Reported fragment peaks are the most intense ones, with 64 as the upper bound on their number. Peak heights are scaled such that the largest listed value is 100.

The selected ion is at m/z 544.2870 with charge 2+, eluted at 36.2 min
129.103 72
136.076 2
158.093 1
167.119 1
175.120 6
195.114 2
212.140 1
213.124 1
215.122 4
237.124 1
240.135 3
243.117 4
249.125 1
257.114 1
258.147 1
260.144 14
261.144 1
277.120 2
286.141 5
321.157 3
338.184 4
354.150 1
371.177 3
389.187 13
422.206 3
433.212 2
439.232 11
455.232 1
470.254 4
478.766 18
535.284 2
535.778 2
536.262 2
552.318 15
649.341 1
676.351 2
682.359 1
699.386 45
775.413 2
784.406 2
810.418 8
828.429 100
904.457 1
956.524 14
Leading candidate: MKEFLTYR
Reliability: 0.99
Chemical formula: C50H78N12O13S
Calculated monoisotopic mass: 1086.5532 Da
Precursor error: +5.7 ppm
Share of listed intensity explained: 73%
Protein match: WD repeat and SOCS box-containing protein 2 (WSB2, Q9NYS7)
Position in protein: 395-402
Order not shown by the fragments: none
Annotation:
ion	m/z
y6	828.429
y5	699.386
y7²⁺	478.766
y4	552.318
b2	260.144
y7	956.524
b3	389.187
y3	439.232
y6-H2O	810.418
y1	175.120
b2-NH3	243.117
y7-NH3²⁺	470.254
y2	338.184
internal-KE-H2O	240.135
y2-NH3	321.157
y3-NH3	422.206
b3-H2O	371.177
prec-H2O²⁺	535.284
prec-NH3²⁺	535.778
Y immonium	136.076
internal-EF	277.120
y1-NH3	158.093
internal-EF-CO	249.125
b5	649.341
internal-KE	258.147
y5-NH3	682.359

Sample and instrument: Biological source: Homo sapiens. Cleaved with trypsin. MS2 fragmentation method: HCD.